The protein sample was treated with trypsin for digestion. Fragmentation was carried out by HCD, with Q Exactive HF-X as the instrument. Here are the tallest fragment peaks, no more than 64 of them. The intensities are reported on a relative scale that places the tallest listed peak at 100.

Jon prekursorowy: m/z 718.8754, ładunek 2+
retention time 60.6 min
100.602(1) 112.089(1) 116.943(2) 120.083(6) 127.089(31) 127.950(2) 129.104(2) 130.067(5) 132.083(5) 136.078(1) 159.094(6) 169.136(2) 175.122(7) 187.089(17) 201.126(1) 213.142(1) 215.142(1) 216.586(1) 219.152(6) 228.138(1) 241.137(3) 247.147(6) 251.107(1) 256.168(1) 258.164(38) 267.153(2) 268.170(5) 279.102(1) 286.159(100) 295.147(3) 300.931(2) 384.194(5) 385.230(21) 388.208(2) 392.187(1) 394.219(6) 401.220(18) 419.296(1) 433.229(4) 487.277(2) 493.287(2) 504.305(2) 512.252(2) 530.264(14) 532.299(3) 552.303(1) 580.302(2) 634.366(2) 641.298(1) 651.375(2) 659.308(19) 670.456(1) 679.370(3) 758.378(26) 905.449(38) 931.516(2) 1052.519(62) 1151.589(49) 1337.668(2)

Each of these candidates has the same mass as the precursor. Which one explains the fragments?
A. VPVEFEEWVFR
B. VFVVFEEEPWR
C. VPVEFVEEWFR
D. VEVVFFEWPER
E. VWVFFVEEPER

E
Series b and y, matched ions: 2 for A, 3 for B, 2 for C, 3 for D and 13 for E.

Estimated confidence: near certain
Fragment matches:
y1: 175.122
y3: 401.220
y4: 530.264
y5: 659.308
y6: 758.378
y7: 905.449
y8: 1052.519
y9: 1151.589
y10: 1337.668
b2: 286.159
b3: 385.230
b4: 532.299
b5: 679.370
y3-17: 384.194
y4-18: 512.252
y5-18: 641.298
a2: 258.164
a4: 504.305
a5: 651.375
internal VF-28: 219.152
internal VF: 247.147
internal FF-28: 267.153
internal FF: 295.147
internal VFF: 394.219
internal WVF: 433.229
internal VFFV: 493.287
internal WVFF: 580.302
immonium R-17: 112.089
immonium F: 120.083
immonium W: 159.094